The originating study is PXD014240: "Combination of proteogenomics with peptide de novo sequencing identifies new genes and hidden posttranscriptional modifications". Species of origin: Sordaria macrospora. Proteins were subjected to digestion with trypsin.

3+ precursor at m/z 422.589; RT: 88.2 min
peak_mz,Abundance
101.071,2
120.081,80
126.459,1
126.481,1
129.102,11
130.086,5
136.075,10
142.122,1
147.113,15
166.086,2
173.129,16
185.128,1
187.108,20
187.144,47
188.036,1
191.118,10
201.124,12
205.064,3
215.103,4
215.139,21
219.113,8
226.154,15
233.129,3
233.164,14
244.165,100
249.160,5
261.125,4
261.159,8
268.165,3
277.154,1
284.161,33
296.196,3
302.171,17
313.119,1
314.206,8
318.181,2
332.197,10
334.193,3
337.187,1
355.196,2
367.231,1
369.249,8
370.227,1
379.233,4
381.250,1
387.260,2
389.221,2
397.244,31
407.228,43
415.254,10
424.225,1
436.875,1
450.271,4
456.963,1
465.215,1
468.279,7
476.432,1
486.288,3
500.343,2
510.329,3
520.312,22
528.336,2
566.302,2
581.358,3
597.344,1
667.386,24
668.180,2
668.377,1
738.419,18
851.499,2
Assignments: y1 (147.11), y2 (244.17), y3 (407.23), y4 (520.31), y5 (667.39), y5^2 (334.19), y6 (738.42), y7 (851.50), b2 (215.14), b3 (302.17), b4 (415.25), b5 (528.34), y1-H2O (129.10), y1-NH3 (130.09), y2-H2O (226.15), b3-H2O (284.16), b4-H2O (397.24), b5-H2O (510.33), b6-H2O (581.36), a2 (187.14), a4 (387.26), a5 (500.34), internal IS-CO (173.13), internal IA (185.13), internal AF-CO (191.12), internal IS (201.12), internal AF (219.11), internal YP-CO (233.13), internal FI-CO (233.16), internal IY-CO (249.16), internal YP (261.13), internal FI (261.16), internal IY (277.15), internal ISL-H2O (296.20), internal ISL (314.21), internal IAF (332.20), internal FIY (424.23), imm(F) (120.08), imm(Y) (136.08)
Call: TISLIAFIYPK
Reliability: 99%
Competing matches: none
Molecular formula: C63H100N12O15; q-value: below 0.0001; Organism: Sordaria macrospora; Residues whose order the peaks leave open: T1-I2